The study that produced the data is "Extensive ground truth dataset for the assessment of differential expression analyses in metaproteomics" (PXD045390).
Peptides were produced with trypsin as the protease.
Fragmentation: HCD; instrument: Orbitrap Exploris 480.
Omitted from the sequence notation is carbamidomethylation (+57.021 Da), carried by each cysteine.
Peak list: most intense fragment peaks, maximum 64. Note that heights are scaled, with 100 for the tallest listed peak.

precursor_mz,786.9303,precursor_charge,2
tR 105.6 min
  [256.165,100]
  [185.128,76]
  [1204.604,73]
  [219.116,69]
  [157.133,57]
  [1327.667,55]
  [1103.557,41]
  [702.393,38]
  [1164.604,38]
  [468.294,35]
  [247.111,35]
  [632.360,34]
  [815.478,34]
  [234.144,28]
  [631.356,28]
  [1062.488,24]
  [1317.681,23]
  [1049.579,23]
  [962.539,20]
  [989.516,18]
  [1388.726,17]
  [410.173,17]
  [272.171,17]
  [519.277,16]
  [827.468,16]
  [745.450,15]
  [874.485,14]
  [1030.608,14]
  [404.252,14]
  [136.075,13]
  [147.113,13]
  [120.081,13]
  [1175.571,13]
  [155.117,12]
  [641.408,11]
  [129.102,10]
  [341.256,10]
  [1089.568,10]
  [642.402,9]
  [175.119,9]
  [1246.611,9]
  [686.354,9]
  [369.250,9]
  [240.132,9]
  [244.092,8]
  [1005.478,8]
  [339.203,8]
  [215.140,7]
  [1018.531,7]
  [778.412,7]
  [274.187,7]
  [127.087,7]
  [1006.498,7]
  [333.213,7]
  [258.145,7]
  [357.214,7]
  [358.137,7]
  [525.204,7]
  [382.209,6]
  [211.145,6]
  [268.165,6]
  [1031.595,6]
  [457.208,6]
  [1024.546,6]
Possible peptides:
1. ALALTNDEILDAVSK | 0.99
Modified residues: none
Calculated monoisotopic mass: 1571.8407 Da
Precursor mass error: +3.4 ppm
Share of listed intensity explained: 48%
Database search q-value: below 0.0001
Observed mass: 1571.846 Da
Residues the ladder does not order: A1-L2
Peak annotations: y1-H2O at 129.102, y1 at 147.113, a2 at 157.133, b2 at 185.128, int LT at 215.140, y2 at 234.144, int AVS-H2O at 240.132, b3 at 256.165, int AVS at 258.145, y3 at 333.213, a4 at 341.256, b4 at 369.250, y4 at 404.252, y5 at 519.277, y6 at 632.360, y13-NH3^2 at 686.354, y7 at 745.450, parent-NH3^2 at 778.412, y8 at 874.485, y9 at 989.516, y10 at 1103.557, y11 at 1204.604, y12 at 1317.681, y13 at 1388.726
Probable co-eluting peptide: M[Oxidation]VYDSFIAYPVPR, charge 2, m/z 787.39; its peaks: y1 at 175.119, b2 at 247.111, y2 at 272.171, b3 at 410.173, y4 at 468.294, b4 at 525.204, y5 at 631.356, y6 at 702.393, y7 at 815.478, y8 at 962.539, y9 at 1049.579, y10 at 1164.604, y11 at 1327.667